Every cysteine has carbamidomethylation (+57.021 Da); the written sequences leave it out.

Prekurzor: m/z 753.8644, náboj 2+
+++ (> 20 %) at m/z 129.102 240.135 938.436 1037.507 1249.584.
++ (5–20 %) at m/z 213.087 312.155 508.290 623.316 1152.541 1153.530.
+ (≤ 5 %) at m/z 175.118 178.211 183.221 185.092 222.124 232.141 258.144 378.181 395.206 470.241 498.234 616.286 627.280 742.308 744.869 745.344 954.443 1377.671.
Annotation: 175.118 -> y1 +R | 232.141 -> y2 +G | 395.206 -> y3 +Y | 508.290 -> y4 +I | 623.316 -> y5 +D | 938.436 -> y7 +WE | 1037.507 -> y8 +V | 1152.541 -> y9 +D | 1249.584 -> y10 +P | 1377.671 -> y11 +K | 258.144 -> b2 +EK | 378.181 -> y3-NH3 | 616.286 -> y10-H2O(2+) | 240.135 -> b2-H2O | 744.869 -> prec-H2O(2+) | 745.344 -> prec-NH3(2+) | 185.092 -> internal PD-CO | 213.087 -> internal PD | 312.155 -> internal PDV | 498.234 -> internal PDVW | 627.280 -> internal PDVWE | 742.308 -> internal PDVWED
Call: EKPDVWEDIYGR (99%)
Modifications: none
Theoretical neutral mass: 1505.7151 Da
Precursor mass error: -0.5 ppm
Matched intensity: 86%
Cleavages seen: 10 of 11
Measured neutral mass: 1505.714 Da
Order not shown by the fragments: W6-E7

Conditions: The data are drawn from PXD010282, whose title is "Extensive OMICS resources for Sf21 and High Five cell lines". Species listed for the study: Spodoptera frugiperda and Trichoplusia ni. The peptides come from proteins digested with trypsin. The software merged each recognised isotope cluster into one peak at charge 1.